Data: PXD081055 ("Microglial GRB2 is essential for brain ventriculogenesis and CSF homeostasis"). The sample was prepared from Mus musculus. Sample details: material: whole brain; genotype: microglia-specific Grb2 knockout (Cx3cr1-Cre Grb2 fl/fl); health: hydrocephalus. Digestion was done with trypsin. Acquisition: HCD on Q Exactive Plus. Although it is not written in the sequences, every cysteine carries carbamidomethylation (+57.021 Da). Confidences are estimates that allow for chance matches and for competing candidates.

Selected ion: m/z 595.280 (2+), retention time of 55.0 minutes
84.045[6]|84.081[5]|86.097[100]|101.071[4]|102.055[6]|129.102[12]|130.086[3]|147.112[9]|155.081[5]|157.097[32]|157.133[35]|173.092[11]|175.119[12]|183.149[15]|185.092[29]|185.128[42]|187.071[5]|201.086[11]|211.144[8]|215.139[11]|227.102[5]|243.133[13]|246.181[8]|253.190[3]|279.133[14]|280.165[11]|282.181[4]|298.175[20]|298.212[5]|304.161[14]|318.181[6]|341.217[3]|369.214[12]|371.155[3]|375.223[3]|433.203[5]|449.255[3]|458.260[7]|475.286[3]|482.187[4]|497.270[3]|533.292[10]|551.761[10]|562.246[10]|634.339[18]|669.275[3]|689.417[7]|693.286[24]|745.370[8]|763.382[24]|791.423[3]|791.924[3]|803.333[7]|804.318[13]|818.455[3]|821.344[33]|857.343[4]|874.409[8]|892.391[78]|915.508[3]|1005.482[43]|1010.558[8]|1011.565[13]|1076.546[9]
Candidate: SPLAQMEEER
How sure: 99%
Modifications: none
Formula: C48H80N14O19S
Cleavages seen: 9 of 9
From protein: Septin-7 (Septin7, O55131)
Residues: 333-342
Protein's organism: Mus musculus
Fragment assignments: L/I immonium (86.097), y6 (821.344), a2 (157.097), b2 (185.092), y5 (693.286), b3 (298.175), internal PL-28 (183.149), y2 (304.161), y6-17 (804.318), y1 (175.119), b4 (369.214), b3-18 (280.165), y4 (562.246), y9^2 (551.761), internal PL (211.144), y6-18 (803.333), E immonium (102.055), E-18 immonium (84.045), y3 (433.203), internal PLA (282.181), Q immonium (101.071), b5 (497.270), a4 (341.217)
Looks chimeric with: LALEETGTEVK/2 at m/z 595.32, with y1 (147.112), b2 (185.128), y2 (246.181), b3 (298.212), y3 (375.223), y5 (533.292), y6 (634.339), y7 (763.382), y10 (1076.546)